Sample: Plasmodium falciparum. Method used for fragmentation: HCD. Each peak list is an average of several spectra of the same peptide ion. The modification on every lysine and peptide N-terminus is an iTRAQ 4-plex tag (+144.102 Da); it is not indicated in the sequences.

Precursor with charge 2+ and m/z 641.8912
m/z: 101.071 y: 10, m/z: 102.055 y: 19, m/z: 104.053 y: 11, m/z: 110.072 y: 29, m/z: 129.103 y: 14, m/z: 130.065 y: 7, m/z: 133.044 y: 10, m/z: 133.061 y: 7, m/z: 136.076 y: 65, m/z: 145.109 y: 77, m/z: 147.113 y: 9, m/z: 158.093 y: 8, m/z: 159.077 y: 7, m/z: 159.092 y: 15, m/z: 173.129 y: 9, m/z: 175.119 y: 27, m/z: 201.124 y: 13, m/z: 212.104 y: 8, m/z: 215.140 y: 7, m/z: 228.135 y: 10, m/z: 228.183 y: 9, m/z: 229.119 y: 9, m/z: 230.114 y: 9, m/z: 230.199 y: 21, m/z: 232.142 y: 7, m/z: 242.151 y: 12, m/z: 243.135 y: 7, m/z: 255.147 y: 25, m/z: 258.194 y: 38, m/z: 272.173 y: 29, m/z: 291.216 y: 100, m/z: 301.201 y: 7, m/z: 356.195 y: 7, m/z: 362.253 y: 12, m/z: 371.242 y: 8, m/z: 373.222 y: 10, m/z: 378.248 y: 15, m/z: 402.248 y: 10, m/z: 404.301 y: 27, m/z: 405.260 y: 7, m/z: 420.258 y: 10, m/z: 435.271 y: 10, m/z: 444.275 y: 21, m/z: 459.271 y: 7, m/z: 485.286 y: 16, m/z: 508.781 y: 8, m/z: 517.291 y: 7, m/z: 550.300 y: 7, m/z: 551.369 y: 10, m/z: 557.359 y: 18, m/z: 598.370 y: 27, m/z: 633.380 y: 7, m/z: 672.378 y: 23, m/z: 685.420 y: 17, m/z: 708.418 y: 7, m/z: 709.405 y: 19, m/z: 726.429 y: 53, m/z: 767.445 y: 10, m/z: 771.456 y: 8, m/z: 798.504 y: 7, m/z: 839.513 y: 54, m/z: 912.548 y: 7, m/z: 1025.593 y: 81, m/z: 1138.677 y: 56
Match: LWIQLNVPR
Certainty: 0.99
PTMs: only the fixed ones; Molecular formula: C58[13C]3H99N16[15N]O13; Share of listed intensity explained: 51%; Order taken from the database: none
Fragment ions:
101.071 imm. Q
145.109 tag ion
158.093 y_1-NH3
159.092 imm. W
175.119 y_1
228.135 int. LN
230.199 a_1
242.151 int. IQ
255.147 y_2-NH3
258.194 b_1
272.173 y_2
356.195 int. QLN
371.242 y_3
420.258 y_7++
444.275 b_2
485.286 y_4
557.359 b_3
598.370 y_5
633.380 prec-NH3++
685.420 b_4
709.405 y_6-NH3
726.429 y_6
798.504 b_5
839.513 y_7
912.548 b_6
1025.593 y_8